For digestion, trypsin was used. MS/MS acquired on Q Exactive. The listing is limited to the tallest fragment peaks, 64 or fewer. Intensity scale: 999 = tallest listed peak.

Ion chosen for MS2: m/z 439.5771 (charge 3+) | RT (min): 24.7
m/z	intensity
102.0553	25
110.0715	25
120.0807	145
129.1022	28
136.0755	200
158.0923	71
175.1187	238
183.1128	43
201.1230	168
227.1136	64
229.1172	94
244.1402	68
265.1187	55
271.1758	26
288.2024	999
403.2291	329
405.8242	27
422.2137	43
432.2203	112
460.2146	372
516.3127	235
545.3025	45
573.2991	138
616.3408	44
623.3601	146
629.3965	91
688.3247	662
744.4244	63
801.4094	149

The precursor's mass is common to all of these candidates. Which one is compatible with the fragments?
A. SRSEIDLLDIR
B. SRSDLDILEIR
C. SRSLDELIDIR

SRSEIDLLDIR, listed as A. Matched ions (b and y): 11 for A, 3 for B and 8 for C.

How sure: 99%
Fragment assignments: E immonium (102.0553), y1-NH3 (158.0923), y1 (175.1187), internal-ID-CO (201.1230), b2-NH3 (227.1136), internal-ID (229.1172), b2 (244.1402), y2-NH3 (271.1758), y2 (288.2024), y3 (403.2291), a4 (432.2203), b4 (460.2146), y4 (516.3127), a5 (545.3025), b5 (573.2991), y5 (629.3965), b6 (688.3247), y6 (744.4244), b7 (801.4094)